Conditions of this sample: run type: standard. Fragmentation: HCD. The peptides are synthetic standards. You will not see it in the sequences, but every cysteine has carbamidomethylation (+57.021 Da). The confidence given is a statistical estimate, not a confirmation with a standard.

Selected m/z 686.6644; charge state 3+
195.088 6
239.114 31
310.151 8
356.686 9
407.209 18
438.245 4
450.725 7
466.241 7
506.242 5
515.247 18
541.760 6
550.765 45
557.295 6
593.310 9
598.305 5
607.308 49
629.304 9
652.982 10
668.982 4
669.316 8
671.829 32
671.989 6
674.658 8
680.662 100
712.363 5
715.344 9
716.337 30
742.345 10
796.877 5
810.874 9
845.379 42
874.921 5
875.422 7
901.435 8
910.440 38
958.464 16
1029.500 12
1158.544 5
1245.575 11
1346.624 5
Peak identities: 466.241 y3 +YQR; 629.304 y4 +Y; 716.337 y5 +S; 845.379 y6 +E; 958.464 y7 +I; 1158.544 y9 +EA; 1245.575 y10 +S; 1346.624 y11 +T; 742.345 y12(2+) +H; 810.874 y13(2+) +H; 874.921 y14(2+) +K; 910.440 y15(2+) +A; 652.982 y16(3+) +H; 239.114 b2 +TH; 310.151 b3 +A; 438.245 b4 +K; 712.363 b6 +HH; 356.686 b6(2+); 407.209 b7(2+) +T; 450.725 b8(2+) +S; 515.247 b9(2+) +E; 550.765 b10(2+) +A; 607.308 b11(2+) +I; 671.829 b12(2+) +E; 715.344 b13(2+) +S; 796.877 b14(2+) +Y; 901.435 y15-18(2+); 557.295 b5-18; 506.242 b9-18(2+); 541.760 b10-18(2+); 598.305 b11-18(2+); 680.662 p-18(3+); 1029.500 p(2+); 875.422 y14(2+)+i
Assignment: THAKHHTSEAIESYYQR
Probability: 99%
Modifications: none; Chemical formula: C89H132N28O29; Monoisotopic mass: 2056.9715 Da; Measured neutral mass: 2056.971 Da; Residues the ladder does not order: Y15-R17